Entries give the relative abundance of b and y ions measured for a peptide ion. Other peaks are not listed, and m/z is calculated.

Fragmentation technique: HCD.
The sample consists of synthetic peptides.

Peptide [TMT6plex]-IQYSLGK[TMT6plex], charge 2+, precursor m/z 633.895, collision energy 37
924.535 | 49 (y6); 891.514 | 10 (b6); 834.492 | 17 (b5); 796.477 | 44 (y5); 721.408 | 31 (b4); 633.413 | 62 (y4); 546.381 | 34 (y3); 471.313 | 83 (b2)
433.297 | 71 (y2); 376.276 | 27 (y1); 343.254 | 100 (b1)

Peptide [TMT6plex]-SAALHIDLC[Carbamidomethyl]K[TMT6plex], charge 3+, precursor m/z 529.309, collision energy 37
1014.560 | 1 (y6); 937.530 | 1 (b7); 877.501 | 16 (y5); 822.503 | 43 (b6); 764.417 | 44 (y4); 709.419 | 10 (b5); 649.390 | 23 (y3); 605.826 | 1 (b9^2)
572.361 | 100 (b4); 536.306 | 29 (y2); 525.811 | 1 (b8^2); 507.784 | 4 (y6^2); 469.269 | 29 (b7^2); 459.276 | 48 (b3); 388.239 | 6 (b2); 376.276 | 64 (y1)
355.213 | 35 (b5^2); 317.202 | 2 (b1); 268.657 | 1 (y2^2)

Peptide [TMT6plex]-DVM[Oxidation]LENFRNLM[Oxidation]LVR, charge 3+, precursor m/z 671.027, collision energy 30
918.981 | 14 (b13^2); 869.447 | 14 (b12^2); 833.942 | 7 (y13^2); 833.428 | 14 (b5); 812.905 | 15 (b11^2); 761.434 | 7 (y6); 739.387 | 14 (b10^2); 710.890 | 5 (y11^2)
704.385 | 15 (b4); 682.845 | 10 (b9^2); 625.824 | 10 (b8^2); 591.301 | 20 (b3); 589.827 | 46 (y9^2); 534.307 | 5 (y4); 532.805 | 2 (y8^2); 459.271 | 2 (y7^2)
444.266 | 15 (b2); 387.271 | 8 (y3); 345.197 | 27 (b1); 274.187 | 8 (y2); 175.119 | 100 (y1)